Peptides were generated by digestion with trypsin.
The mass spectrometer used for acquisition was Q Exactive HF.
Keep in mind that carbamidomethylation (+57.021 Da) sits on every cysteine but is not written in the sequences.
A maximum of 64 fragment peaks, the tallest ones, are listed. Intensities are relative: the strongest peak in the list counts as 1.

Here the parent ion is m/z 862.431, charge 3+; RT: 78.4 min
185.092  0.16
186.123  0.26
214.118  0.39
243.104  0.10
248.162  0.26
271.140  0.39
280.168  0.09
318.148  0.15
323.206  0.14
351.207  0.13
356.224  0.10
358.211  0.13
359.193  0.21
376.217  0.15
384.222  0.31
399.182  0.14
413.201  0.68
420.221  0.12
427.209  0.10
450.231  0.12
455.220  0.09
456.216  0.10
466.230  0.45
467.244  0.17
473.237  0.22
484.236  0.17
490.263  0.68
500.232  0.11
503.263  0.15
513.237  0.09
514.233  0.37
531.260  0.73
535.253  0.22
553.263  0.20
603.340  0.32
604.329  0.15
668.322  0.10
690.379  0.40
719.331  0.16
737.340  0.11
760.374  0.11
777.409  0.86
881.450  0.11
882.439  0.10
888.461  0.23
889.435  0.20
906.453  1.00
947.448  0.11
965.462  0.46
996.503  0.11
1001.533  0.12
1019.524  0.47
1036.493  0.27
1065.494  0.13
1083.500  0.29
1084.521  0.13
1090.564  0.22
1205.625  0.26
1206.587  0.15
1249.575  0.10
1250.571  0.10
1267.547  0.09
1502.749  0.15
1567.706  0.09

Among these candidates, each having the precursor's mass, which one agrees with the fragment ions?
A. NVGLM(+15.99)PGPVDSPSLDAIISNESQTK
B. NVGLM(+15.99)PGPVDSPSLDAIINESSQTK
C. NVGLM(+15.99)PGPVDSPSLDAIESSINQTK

Chosen: C (NVGLM(+15.99)PGPVDSPSLDAIESSINQTK). Matching the b and y ions to the spectrum gives 12 for A, 12 for B and 16 for C.

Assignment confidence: secure, 99%
Peak identities: 185.092 is SP internal, 186.123 is a2, 214.118 is b2, 248.162 is y2, 271.140 is b3, 318.148 is GLM(+15.99) internal, 358.211 is y3-H2O, 359.193 is y3-NH3, 376.217 is y3, 384.222 is b4, 413.201 is PSLD internal, 466.230 is PGPVD internal, 473.237 is y4-NH3, 484.236 is PSLDA internal, 490.263 is y4, 503.263 is a5, 514.233 is b5-NH3, 531.260 is b5, 553.263 is PGPVDS internal, 603.340 is y5, 690.379 is y6, 760.374 is y7-NH3, 777.409 is y7, 881.450 is b9, 889.435 is y8-NH3, 906.453 is y8, 1001.533 is y9-H2O, 1019.524 is y9, 1065.494 is b11-H2O, 1083.500 is b11, 1090.564 is y10, 1249.575 is b13-H2O, 1250.571 is b13-NH3, 1502.749 is y14